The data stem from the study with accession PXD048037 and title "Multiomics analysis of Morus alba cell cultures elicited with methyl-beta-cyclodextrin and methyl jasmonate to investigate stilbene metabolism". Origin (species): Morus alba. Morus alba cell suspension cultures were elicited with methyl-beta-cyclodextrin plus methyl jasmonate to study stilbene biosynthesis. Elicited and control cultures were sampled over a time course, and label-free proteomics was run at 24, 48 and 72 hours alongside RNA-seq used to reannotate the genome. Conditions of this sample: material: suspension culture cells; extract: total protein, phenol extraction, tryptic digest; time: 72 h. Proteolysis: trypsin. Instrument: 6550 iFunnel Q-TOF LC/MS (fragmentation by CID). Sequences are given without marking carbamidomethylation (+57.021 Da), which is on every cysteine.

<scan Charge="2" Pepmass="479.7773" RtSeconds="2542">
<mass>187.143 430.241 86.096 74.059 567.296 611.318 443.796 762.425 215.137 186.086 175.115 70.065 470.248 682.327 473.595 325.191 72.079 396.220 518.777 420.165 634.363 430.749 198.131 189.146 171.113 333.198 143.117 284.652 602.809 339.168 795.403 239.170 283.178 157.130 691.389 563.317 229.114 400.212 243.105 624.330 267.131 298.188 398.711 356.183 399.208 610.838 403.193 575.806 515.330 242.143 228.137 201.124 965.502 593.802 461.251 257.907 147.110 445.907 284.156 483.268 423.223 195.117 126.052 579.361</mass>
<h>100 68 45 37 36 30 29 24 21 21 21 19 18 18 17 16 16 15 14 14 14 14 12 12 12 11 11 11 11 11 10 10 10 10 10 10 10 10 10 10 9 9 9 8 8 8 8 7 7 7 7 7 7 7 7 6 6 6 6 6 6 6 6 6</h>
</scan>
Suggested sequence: VPAGALQFR
Posterior probability: 0.99
PTMs: none
Molecular formula: C44H71N13O11
Mass error: +0.5 ppm
Cleavages seen: 5 of 8
Protein: Expansin-like A1 (L484_014354, W9RTP1)
Residues: 202-210
Measured neutral mass: 957.540 Da
Labelled peaks: 70.065 P immonium; 72.079 V immonium; 86.096 L/I immonium; 325.191 b4; 396.220 b5; 430.241 y8²⁺; 634.363 y5; 691.389 y6; 762.425 y7